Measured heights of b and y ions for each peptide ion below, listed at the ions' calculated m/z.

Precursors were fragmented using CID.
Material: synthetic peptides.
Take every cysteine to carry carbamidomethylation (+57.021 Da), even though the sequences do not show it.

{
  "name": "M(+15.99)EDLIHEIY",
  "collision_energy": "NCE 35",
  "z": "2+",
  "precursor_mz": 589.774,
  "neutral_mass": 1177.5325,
  "msms": [[182.081, 29, "y1"], [277.085, 8, "b2"], [295.165, 9, "y2"], [378.173, 2, "b6^2+"], [392.112, 8, "b3"], [394.221, 2, "y6^2+"], [424.208, 6, "y3"], [442.695, 49, "b7^2+"], [499.237, 100, "b8^2+"], [505.196, 11, "b4"], [561.267, 45, "y4"], [618.280, 8, "b5"], [674.351, 11, "y5"], [755.339, 7, "b6"], [787.435, 5, "y6"], [884.382, 29, "b7"], [902.462, 11, "y7"], [997.466, 70, "b8"], [1031.504, 2, "y8"]]
}

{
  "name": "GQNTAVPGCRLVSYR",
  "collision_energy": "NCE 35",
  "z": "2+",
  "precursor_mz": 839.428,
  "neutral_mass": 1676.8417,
  "msms": [[338.182, 6, "y2"], [401.178, 11, "b4"], [425.214, 22, "y3"], [472.215, 17, "b5"], [477.253, 6, "y7^2+"], [521.248, 6, "b10^2+"], [524.283, 11, "y4"], [554.290, 89, "y9^2+"], [571.283, 33, "b6"], [577.790, 11, "b11^2+"], [603.824, 39, "y10^2+"], [627.325, 17, "b12^2+"], [637.367, 56, "y5"], [639.343, 39, "y11^2+"], [668.336, 11, "b7"], [689.867, 17, "y12^2+"], [725.358, 22, "b8"], [746.888, 39, "y13^2+"], [752.372, 22, "b14^2+"], [793.468, 100, "y6"], [810.917, 67, "y14^2+"], [885.388, 11, "b9"], [953.499, 22, "y7"], [1010.520, 22, "y8"], [1041.489, 28, "b10"], [1107.573, 44, "y9"], [1154.573, 6, "b11"], [1206.641, 6, "y10"], [1253.642, 28, "b12"], [1340.674, 11, "b13"], [1378.726, 11, "y12"], [1503.737, 56, "b14"]]
}

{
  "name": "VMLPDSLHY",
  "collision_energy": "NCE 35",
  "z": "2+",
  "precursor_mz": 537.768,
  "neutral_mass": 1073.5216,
  "msms": [[182.081, 2, "y1"], [231.116, 45, "b2"], [344.200, 29, "b3"], [366.172, 3, "y6^2+"], [422.714, 31, "y7^2+"], [447.231, 2, "b8^2+"], [488.234, 2, "y8^2+"], [519.256, 10, "y4"], [634.283, 1, "y5"], [731.336, 100, "y6"], [844.420, 53, "y7"], [893.455, 6, "b8"], [975.460, 2, "y8"]]
}

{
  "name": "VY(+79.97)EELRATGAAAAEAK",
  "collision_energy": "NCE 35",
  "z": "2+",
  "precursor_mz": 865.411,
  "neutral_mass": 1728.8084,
  "msms": [[343.105, 10, "b2"], [344.685, 2, "y8^2+"], [347.193, 7, "y3"], [418.230, 8, "y4"], [472.148, 8, "b3"], [489.267, 17, "y5"], [508.778, 2, "y11^2+"], [521.734, 2, "b8^2+"], [550.245, 2, "b9^2+"], [560.304, 11, "y6"], [565.320, 7, "y12^2+"], [585.763, 8, "b10^2+"], [601.191, 10, "b4"], [621.282, 10, "b11^2+"], [629.841, 9, "y13^2+"], [631.341, 9, "y7"], [656.800, 11, "b12^2+"], [688.362, 22, "y8"], [692.319, 8, "b13^2+"], [694.362, 11, "y14^2+"], [714.275, 6, "b5"], [756.840, 8, "b14^2+"], [789.410, 10, "y9"], [792.359, 15, "b15^2+"], [815.877, 100, "y15^2+"], [870.376, 5, "b6"], [941.413, 13, "b7"], [1016.548, 8, "y11"], [1042.460, 10, "b8"], [1099.482, 4, "b9"], [1129.632, 15, "y12"], [1170.519, 22, "b10"], [1241.556, 34, "b11"], [1258.675, 5, "y13"], [1312.593, 23, "b12"], [1383.630, 19, "b13"], [1387.718, 1, "y14"], [1512.673, 46, "b14"], [1583.710, 18, "b15"]]
}

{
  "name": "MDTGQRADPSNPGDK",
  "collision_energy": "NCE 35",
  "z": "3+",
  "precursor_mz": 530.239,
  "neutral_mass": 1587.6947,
  "msms": [[247.075, 14, "b2"], [345.155, 1, "b6^2+"], [348.122, 3, "b3"], [357.674, 27, "y7^2+"], [380.674, 1, "b7^2+"], [415.188, 2, "y8^2+"], [416.214, 8, "y4"], [438.187, 31, "b8^2+"], [486.714, 2, "b9^2+"], [587.251, 2, "b11^2+"], [592.786, 3, "y11^2+"], [617.289, 3, "y6"], [621.297, 23, "y12^2+"], [664.288, 4, "b13^2+"], [671.821, 100, "y13^2+"], [714.342, 40, "y7"], [721.802, 10, "b14^2+"], [729.334, 72, "y14^2+"], [760.341, 2, "b7"], [829.369, 2, "y8"], [875.368, 6, "b8"]]
}

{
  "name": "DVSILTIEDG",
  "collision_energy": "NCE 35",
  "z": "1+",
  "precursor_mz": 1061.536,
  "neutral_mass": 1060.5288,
  "msms": [[415.219, 10, "b4"], [528.303, 30, "b5"], [534.241, 13, "y5"], [629.350, 47, "b6"], [647.325, 23, "y6"], [742.435, 77, "b7"], [760.409, 13, "y7"], [847.441, 17, "y8"], [871.477, 80, "b8"], [986.504, 100, "b9"]]
}

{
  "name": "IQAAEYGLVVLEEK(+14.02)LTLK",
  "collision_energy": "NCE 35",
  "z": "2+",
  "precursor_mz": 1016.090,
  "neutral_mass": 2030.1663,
  "msms": [[313.187, 3, "b3"], [361.245, 3, "y3"], [384.224, 5, "b4"], [474.329, 7, "y4"], [513.267, 4, "b5"], [593.376, 2, "y10^2+"], [616.439, 17, "y5"], [649.918, 4, "y11^2+"], [676.330, 5, "b6"], [678.429, 2, "y12^2+"], [733.352, 6, "b7"], [745.482, 29, "y6"], [759.961, 10, "y13^2+"], [824.482, 12, "y14^2+"], [835.972, 4, "b15^2+"], [846.436, 22, "b8"], [860.001, 19, "y15^2+"], [874.524, 46, "y7"], [886.496, 6, "b16^2+"], [895.519, 84, "y16^2+"], [943.038, 5, "b17^2+"], [945.504, 20, "b9"], [959.548, 15, "y17^2+"], [987.608, 65, "y8"], [1044.572, 12, "b10"], [1086.677, 100, "y9"], [1157.656, 6, "b11"], [1185.745, 67, "y10"], [1286.699, 8, "b12"], [1298.829, 22, "y11"], [1355.851, 72, "y12"], [1415.742, 6, "b13"], [1518.914, 55, "y13"], [1557.852, 1, "b14"], [1647.957, 15, "y14"], [1670.936, 19, "b15"], [1718.994, 6, "y15"], [1771.984, 8, "b16"], [1790.031, 20, "y16"], [1885.068, 3, "b17"]]
}

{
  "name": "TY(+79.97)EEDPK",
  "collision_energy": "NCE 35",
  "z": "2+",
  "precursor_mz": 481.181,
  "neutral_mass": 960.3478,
  "msms": [[147.113, 2, "y1"], [244.166, 68, "y2"], [345.085, 11, "b2"], [359.193, 2, "y3"], [430.657, 2, "y6^2+"], [474.127, 5, "b3"], [488.235, 1, "y4"], [603.170, 4, "b4"], [617.278, 8, "y5"], [718.197, 100, "b5"], [815.250, 1, "b6"]]
}